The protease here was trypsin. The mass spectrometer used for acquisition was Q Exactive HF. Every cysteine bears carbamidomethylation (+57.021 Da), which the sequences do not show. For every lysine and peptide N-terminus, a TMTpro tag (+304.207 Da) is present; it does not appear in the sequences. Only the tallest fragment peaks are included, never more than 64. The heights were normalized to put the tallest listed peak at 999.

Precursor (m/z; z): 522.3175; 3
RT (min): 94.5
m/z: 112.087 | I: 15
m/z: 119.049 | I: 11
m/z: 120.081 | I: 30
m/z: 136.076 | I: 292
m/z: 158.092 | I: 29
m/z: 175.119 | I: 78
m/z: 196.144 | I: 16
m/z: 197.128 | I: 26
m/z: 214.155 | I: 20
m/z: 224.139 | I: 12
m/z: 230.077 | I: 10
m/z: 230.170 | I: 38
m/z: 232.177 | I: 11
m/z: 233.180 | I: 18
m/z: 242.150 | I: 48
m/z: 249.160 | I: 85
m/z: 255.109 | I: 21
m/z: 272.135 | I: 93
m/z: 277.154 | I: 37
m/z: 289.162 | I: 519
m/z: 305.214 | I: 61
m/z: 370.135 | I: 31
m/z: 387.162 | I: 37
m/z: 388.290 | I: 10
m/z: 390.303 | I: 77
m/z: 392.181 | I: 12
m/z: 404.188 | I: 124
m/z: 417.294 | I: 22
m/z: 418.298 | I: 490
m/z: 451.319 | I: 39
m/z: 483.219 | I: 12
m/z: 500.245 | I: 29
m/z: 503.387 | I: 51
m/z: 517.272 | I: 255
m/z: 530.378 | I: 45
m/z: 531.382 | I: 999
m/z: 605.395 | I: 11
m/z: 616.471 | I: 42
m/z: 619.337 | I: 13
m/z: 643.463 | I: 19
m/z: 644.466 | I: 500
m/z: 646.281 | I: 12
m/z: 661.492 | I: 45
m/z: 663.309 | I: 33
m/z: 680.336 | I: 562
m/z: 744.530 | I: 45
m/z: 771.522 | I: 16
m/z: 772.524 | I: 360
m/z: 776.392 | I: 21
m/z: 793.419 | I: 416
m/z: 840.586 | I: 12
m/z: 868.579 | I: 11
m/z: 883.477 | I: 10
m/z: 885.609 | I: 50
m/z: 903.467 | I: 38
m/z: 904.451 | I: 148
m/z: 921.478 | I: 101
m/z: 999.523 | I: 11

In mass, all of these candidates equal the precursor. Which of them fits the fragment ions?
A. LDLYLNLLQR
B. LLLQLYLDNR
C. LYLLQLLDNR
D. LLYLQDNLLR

Option B: LLLQLYLDNR.

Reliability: 0.99
Fragment matches: 175.119 y1 +R, 289.162 y2 +N, 404.188 y3 +D, 517.272 y4 +L, 680.336 y5 +Y, 793.419 y6 +L, 921.478 y7 +Q, 418.298 b1 +L, 531.382 b2 +L, 644.466 b3 +L, 772.524 b4 +Q, 885.609 b5 +L, 158.092 y1-NH3, 272.135 y2-NH3, 387.162 y3-NH3, 500.245 y4-NH3, 663.309 y5-NH3, 776.392 y6-NH3, 903.467 y7-H2O, 904.451 y7-NH3, 868.579 b5-NH3, 390.303 a1, 503.387 a2, 616.471 a3, 744.530 a4, 214.155 internal LQ-CO, 230.077 internal DN, 242.150 internal LQ, 249.160 internal LY-CO, 277.154 internal LY, 392.181 internal YLD, 112.087 R-NH3 immonium, 136.076 Y immonium, 305.214 tag ion